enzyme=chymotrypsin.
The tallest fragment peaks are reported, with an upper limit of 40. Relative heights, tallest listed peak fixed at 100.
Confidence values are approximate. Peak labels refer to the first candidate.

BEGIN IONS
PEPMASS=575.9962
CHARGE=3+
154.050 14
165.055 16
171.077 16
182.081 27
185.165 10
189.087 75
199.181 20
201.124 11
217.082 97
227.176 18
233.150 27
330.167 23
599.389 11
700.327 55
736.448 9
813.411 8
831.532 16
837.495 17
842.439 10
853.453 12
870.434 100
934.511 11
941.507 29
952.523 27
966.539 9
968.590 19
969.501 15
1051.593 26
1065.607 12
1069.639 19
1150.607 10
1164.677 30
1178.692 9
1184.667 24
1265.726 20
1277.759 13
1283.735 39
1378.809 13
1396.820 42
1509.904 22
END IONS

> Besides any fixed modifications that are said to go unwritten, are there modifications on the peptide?
Negative.

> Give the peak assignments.
233.150 -> y2 | 831.532 -> y8 | 968.590 -> y9 | 1069.639 -> y10 | 1184.667 -> y11 | 1283.735 -> y12 | 1396.820 -> y13 | 1509.904 -> y14 | 217.082 -> b2 | 330.167 -> b3 | 1265.726 -> y12-H2O | 1378.809 -> y13-H2O | 189.087 -> a2 | 199.181 -> internal IL-CO | 201.124 -> internal VT | 227.176 -> internal IL

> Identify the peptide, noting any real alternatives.
  SEILVDTHGSKKVVTL: 0.99

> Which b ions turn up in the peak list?
b2 and b3.

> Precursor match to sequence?
Calculation gives m/z 575.9964, hence an error of -0.3 ppm.